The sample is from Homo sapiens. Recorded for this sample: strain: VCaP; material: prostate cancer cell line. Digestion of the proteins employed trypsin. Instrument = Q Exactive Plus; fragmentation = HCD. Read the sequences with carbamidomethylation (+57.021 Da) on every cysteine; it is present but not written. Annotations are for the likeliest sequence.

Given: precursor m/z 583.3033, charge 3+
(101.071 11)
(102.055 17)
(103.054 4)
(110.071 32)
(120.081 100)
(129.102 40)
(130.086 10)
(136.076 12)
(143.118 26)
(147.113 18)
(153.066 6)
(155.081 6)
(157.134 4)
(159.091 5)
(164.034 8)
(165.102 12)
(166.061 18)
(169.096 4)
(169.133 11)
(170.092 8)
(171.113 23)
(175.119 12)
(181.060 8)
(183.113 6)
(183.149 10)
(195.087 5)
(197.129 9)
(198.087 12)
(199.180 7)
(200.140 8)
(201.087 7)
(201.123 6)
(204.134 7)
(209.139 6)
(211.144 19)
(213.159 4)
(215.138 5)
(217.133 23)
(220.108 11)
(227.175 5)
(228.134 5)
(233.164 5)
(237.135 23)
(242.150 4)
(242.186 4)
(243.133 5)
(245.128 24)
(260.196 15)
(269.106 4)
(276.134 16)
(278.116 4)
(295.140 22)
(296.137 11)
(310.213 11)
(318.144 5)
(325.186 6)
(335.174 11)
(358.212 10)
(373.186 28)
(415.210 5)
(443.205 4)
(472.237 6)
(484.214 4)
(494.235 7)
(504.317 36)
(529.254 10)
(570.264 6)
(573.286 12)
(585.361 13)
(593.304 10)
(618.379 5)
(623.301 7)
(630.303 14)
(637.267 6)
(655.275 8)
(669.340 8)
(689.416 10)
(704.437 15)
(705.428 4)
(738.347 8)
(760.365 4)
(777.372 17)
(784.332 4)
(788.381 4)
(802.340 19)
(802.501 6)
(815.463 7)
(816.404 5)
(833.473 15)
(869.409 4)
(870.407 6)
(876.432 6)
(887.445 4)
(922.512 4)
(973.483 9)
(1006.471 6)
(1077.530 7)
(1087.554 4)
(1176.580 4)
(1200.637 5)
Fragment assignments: 147.11 y1 +K, 260.20 y2 +L, 204.13 y3²⁺ +F, 504.32 y4 +P, 704.44 y6 +SL, 833.47 y7 +E, 276.13 b2 +KM(ox), 220.11 b3²⁺ +Y, 655.28 b5 +ES, 802.34 b6 +F, 129.10 y1-H2O, 130.09 y1-NH3, 242.19 y2-H2O, 815.46 y7-H2O, 637.27 b5-H2O, 738.35 b6-CH4SO, 784.33 b6-H2O, 358.21 int. LPF, 102.06 E immonium, 120.08 F immonium, 136.08 Y immonium
Proposed peptides:
  KM(ox)YESFIESLPFLK - confident, 99%
Chemical formula: C83H126N16O23S
Error: -1.2 ppm
Share of listed intensity explained: 34%
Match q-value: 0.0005
Source protein: cAMP-dependent protein kinase type II-beta regulatory subunit (PRKAR2B, P31323)
Protein positions: 265-278
Taxon: Homo sapiens
Order taken from the database: K1-M2, E4-S5, S9-L10